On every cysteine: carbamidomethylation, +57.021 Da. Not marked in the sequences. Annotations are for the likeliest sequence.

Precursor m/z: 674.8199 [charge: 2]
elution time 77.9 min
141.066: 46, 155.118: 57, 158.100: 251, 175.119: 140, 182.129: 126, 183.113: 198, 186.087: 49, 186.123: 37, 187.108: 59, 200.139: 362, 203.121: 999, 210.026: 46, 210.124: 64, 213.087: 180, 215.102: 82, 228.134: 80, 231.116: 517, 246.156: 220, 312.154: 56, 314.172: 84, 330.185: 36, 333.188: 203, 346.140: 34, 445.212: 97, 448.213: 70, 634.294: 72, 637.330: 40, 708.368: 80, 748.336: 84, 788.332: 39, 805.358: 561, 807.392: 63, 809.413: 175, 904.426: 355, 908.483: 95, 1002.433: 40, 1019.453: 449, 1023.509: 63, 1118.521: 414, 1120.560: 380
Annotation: y1+ at 175.119 | y3+ at 333.188 | y4+ at 448.213 | y5+ at 634.294 | y6+ at 748.336 | y7+ at 805.358 | y8+ at 904.426 | y9+ at 1019.453 | y10+ at 1118.521 | b2+ at 231.116 | b3+ at 330.185 | b4+ at 445.212 | y7-NH3+ at 788.332 | y9-NH3+ at 1002.433 | a2+ at 203.121 | internal VD-CO at 187.108 | internal VD at 215.102 | internal VVD at 314.172
Match: MVVDVGNWDASR 99%
Precursor mass error: +0.8 ppm; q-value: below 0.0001; Protein: Penicillin amidase (Peptidase S45) (Rmet_5635, Q1LBI2); Protein positions: 750-761; Taxon: Cupriavidus metallidurans
Looks chimeric with: QVPDVTAIYDAR (2+, m/z 674.35): b2+ at 228.134 | y2+ at 246.156 | y5+ at 637.330 | y6+ at 708.368 | y7+ at 809.413 | y8+ at 908.483 | y9+ at 1023.509 | y10+ at 1120.560

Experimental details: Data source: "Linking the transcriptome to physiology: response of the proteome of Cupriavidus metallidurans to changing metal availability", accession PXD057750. The sample material stems from Cupriavidus metallidurans CH34. Conditions of this sample: medium: Tris-buffered mineral salt medium with sodium gluconate. The protease used was trypsin. The peptide ions were fragmented by HCD; the mass spectrometer was Orbitrap Exploris 480.